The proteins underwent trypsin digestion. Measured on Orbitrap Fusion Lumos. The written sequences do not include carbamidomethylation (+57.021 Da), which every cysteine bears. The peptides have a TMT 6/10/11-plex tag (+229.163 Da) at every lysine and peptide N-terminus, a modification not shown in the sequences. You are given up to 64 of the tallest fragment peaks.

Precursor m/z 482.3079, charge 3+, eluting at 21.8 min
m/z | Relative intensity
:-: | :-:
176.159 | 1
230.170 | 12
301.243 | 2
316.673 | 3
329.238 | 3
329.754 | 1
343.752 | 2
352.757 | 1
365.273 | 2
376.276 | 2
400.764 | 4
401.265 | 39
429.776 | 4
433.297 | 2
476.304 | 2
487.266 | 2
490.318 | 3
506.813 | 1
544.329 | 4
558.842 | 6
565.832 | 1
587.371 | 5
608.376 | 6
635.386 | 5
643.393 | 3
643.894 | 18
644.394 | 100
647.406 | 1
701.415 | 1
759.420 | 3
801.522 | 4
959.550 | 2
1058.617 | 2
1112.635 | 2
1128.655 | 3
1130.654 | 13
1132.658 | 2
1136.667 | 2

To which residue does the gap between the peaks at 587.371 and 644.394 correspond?
Here the gap is 57.023, a match for glycine (G) with its residue mass of 57.021.

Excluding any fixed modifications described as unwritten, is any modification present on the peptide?
No, none to report.

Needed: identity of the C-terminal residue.
K (lysine).

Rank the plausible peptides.
VKDGPGGK
Conf.: 99%
Close rivals: none in contention

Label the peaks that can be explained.
644.394 = y5, 401.265 = b3^2, 230.170 = intact tag, 558.842 = y7^2, 587.371 = y4, 429.776 = b4^2, 801.522 = b3, 759.420 = y6, 490.318 = y3, 329.238 = b1, 301.243 = a1, 476.304 = precursor-H2O^3, 376.276 = y1, 343.752 = b2^2, 433.297 = y2, 506.813 = b6^2